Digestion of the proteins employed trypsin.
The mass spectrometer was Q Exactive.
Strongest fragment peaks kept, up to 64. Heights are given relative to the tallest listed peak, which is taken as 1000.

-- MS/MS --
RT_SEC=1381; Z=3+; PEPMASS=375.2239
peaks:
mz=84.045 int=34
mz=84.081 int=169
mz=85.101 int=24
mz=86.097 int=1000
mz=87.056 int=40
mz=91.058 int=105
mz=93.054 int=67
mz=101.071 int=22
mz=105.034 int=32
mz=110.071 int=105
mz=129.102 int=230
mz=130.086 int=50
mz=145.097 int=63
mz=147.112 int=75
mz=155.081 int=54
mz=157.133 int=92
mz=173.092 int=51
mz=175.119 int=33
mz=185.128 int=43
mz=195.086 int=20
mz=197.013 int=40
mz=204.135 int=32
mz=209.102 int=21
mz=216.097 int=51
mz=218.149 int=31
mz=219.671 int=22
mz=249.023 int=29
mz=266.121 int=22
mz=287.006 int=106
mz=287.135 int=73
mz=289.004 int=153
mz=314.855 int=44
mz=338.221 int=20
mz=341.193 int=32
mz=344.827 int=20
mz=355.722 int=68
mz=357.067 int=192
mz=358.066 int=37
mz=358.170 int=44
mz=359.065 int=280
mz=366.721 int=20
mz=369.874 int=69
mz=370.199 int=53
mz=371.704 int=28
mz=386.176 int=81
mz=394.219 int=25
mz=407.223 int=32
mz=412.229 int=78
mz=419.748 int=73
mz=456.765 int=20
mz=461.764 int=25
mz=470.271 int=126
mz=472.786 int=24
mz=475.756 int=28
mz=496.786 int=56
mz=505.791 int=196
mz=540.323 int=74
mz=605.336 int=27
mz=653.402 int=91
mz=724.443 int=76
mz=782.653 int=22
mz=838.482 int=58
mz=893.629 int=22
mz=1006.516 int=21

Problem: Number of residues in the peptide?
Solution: Residue count: 11.

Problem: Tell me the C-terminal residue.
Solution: Lysine, K.

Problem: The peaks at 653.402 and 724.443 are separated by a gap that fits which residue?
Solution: The spacing of 71.041 matches alanine (A), whose residue mass is 71.037.

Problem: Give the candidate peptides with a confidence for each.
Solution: IATNALKGHAK (high)

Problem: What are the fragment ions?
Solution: [(147.11, "y1"), (218.15, "y2"), (412.23, "y4"), (540.32, "y5"), (653.40, "y6"), (724.44, "y7"), (838.48, "y8"), (419.75, "y8^2"), (470.27, "y9^2"), (505.79, "y10^2"), (185.13, "b2"), (129.10, "y1-H2O"), (130.09, "y1-NH3"), (394.22, "y4-H2O"), (496.79, "y10-H2O^2"), (157.13, "a2"), (145.10, "internal-AT-CO"), (155.08, "internal-AT-H2O"), (173.09, "internal-AT"), (195.09, "internal-GH"), (209.10, "internal-HA"), (216.10, "internal-TN"), (287.14, "internal-ATN"), (358.17, "internal-ATNA"), (84.08, "Imm-K-NH3"), (86.10, "Imm-L/I"), (87.06, "Imm-N"), (110.07, "Imm-H")]

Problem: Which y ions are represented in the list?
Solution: y1, y2, y4, y5, y6, y7, y8, y9 and y10.